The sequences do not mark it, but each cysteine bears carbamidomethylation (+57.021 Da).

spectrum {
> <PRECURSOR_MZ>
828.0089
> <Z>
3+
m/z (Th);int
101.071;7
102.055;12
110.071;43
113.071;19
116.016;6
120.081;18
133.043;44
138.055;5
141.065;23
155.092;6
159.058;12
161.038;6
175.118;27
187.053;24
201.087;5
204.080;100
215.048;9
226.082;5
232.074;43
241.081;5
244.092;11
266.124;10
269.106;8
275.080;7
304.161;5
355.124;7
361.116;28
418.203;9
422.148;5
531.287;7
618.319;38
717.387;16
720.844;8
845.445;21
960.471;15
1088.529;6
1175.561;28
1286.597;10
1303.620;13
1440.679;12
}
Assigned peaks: {"175.118": "y1 +R", "304.161": "y2 +E", "418.203": "y3 +N", "531.287": "y4 +L", "618.319": "y5 +S", "717.387": "y6 +V", "845.445": "y7 +Q", "960.471": "y8 +D", "1088.529": "y9 +Q", "1175.561": "y10 +S", "1303.620": "y11 +Q", "1440.679": "y12 +H", "720.844": "y12++", "232.074": "b2 +CA", "361.116": "b3 +E", "1286.597": "y11-NH3", "133.043": "a1", "204.080": "a2", "201.087": "internal-AE", "226.082": "internal-EN-H2O", "244.092": "internal-EN", "266.124": "internal-HQ", "269.106": "internal-MH", "275.080": "internal-NC", "422.148": "internal-NCF", "101.071": "imm. Q", "102.055": "imm. E", "110.071": "imm. H", "120.081": "imm. F"}
Hits: {"CAEENCFMHQSQDQVSLNER": "99%"}
Formula: C98H152N32O38S3 | Precursor mass error: -2.4 ppm | Intensity explained: 82% | Cleavages seen: 14 of 19 | From protein: Complement C3 (C3, P01026) | Order not fixed by the main ion series: C1-A2, E4-M8

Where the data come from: The sample under study is from Rattus norvegicus. Proteolytic enzyme: trypsin.